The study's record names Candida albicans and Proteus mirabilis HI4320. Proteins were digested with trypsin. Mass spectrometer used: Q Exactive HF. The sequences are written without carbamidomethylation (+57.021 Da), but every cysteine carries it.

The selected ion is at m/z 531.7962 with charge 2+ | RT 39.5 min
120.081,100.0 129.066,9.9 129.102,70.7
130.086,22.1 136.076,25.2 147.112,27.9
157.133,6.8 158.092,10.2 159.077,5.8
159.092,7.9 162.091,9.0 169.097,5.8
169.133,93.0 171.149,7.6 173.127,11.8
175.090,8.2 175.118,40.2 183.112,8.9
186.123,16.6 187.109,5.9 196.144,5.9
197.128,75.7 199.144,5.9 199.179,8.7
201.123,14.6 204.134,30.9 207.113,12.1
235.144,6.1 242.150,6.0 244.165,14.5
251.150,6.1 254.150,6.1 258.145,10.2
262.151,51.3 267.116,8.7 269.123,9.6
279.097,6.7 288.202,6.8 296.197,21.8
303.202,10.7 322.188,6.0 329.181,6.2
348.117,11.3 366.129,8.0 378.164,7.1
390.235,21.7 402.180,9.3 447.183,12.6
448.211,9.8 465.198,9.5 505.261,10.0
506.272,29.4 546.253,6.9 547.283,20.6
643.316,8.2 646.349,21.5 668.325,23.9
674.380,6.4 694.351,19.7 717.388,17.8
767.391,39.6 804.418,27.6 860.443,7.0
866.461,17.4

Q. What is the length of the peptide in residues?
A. Residue count: 10.

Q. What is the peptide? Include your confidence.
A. VPVVYDSVGK (very strong)

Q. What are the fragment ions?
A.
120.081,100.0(?) 129.066,9.9(?) 129.102,70.7(y1-H2O)
130.086,22.1(y1-NH3) 136.076,25.2(Imm-Y) 147.112,27.9(y1)
157.133,6.8(?) 158.092,10.2(?) 159.077,5.8(?)
159.092,7.9(?) 162.091,9.0(?) 169.097,5.8(?)
169.133,93.0(a2) 171.149,7.6(?) 173.127,11.8(?)
175.090,8.2(?) 175.118,40.2(?) 183.112,8.9(?)
186.123,16.6(y2-H2O) 187.109,5.9(y2-NH3) 196.144,5.9(?)
197.128,75.7(b2) 199.144,5.9(?) 199.179,8.7(?)
201.123,14.6(?) 204.134,30.9(y2) 207.113,12.1(?)
235.144,6.1(?) 242.150,6.0(?) 244.165,14.5(?)
251.150,6.1(?) 254.150,6.1(?) 258.145,10.2(?)
262.151,51.3(?) 267.116,8.7(?) 269.123,9.6(?)
279.097,6.7(?) 288.202,6.8(?) 296.197,21.8(b3)
303.202,10.7(y3) 322.188,6.0(?) 329.181,6.2(?)
348.117,11.3(int YDS-H2O) 366.129,8.0(int YDS) 378.164,7.1(int VYD)
390.235,21.7(y4) 402.180,9.3(?) 447.183,12.6(?)
448.211,9.8(?) 465.198,9.5(int VYDS) 505.261,10.0(y5)
506.272,29.4(?) 546.253,6.9(?) 547.283,20.6(?)
643.316,8.2(?) 646.349,21.5(?) 668.325,23.9(y6)
674.380,6.4(?) 694.351,19.7(?) 717.388,17.8(?)
767.391,39.6(y7) 804.418,27.6(?) 860.443,7.0(?)
866.461,17.4(y8)